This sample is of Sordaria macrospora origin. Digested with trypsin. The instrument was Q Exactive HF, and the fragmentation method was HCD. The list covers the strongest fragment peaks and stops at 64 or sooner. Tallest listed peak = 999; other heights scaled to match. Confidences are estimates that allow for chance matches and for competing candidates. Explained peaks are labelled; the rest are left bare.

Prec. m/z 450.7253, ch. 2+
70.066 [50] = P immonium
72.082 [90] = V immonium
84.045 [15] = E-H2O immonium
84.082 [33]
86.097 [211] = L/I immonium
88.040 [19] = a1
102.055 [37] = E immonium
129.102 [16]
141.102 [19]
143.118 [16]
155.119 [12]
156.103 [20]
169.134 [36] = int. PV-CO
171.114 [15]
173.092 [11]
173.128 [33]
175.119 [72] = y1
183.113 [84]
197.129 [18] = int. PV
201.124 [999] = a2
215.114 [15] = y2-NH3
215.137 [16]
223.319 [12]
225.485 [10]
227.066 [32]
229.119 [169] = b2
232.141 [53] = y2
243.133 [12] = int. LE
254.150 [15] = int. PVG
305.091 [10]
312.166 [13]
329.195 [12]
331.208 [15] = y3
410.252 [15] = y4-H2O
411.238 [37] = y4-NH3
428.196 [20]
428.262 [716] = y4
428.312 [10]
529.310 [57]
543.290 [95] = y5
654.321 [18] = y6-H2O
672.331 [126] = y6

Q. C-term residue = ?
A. Residue: arginine (R).

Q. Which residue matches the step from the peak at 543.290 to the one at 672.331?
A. The gap is 129.041, which matches glutamate (E), residue mass 129.043.

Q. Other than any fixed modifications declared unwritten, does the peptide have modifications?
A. Modifications to report: none.

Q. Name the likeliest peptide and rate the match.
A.
* DLEDPVGR - 99%

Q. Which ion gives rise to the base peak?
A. The annotation at m/z 201.124 is a2, which stands for the first 2 residues (DL), charge 1+, minus CO.

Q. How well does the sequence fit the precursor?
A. That is an error of +1.3 ppm, since the calculated m/z is 450.7247.